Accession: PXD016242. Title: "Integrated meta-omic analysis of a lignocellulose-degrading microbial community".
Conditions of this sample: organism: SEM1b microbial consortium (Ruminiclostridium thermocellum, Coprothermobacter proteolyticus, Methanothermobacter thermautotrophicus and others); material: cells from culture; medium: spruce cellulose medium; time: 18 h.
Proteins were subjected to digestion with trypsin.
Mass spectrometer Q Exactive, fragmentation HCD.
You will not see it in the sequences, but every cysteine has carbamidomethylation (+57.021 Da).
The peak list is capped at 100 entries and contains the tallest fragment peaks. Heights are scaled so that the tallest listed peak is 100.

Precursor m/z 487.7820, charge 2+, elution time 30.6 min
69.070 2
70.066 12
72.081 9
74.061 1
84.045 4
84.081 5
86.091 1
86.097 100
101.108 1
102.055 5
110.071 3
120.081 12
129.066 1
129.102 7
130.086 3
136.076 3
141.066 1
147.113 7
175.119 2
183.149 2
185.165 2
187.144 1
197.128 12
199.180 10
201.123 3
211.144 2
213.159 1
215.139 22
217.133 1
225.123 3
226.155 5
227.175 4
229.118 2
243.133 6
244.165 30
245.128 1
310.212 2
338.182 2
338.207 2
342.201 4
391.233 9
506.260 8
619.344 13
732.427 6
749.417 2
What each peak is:
147.113 y1 +K
244.165 y2 +P
391.233 y3 +F
506.260 y4 +D
619.344 y5 +L
732.427 y6 +I
243.133 b2 +EL
129.102 y1-H2O
130.086 y1-NH3
226.155 y2-H2O
225.123 b2-H2O
338.207 b3-H2O
102.055 a1
215.139 a2
199.180 int(LI-CO)
201.123 int(LD-CO)
217.133 int(FP-CO)
227.175 int(LI)
229.118 int(LD)
245.128 int(FP)
342.201 int(ILD)
70.066 imm P
84.045 imm E-H2O
84.081 imm K-NH3
86.097 imm L/I
101.108 imm K
120.081 imm F
Peptide call: ELILDFPK
Probability: 99%
Not ruled out: none in contention
Elemental formula: C47H75N9O13
Monoisotopic mass: 973.5484 Da
Explained intensity: 85%
Bonds covered: 6 of 7
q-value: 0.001
Protein match: ATP phosphoribosyltransferase regulatory subunit (hisZ, A3DJE9)
Taxon: Acetivibrio thermocellus
Neutral mass: 973.549 Da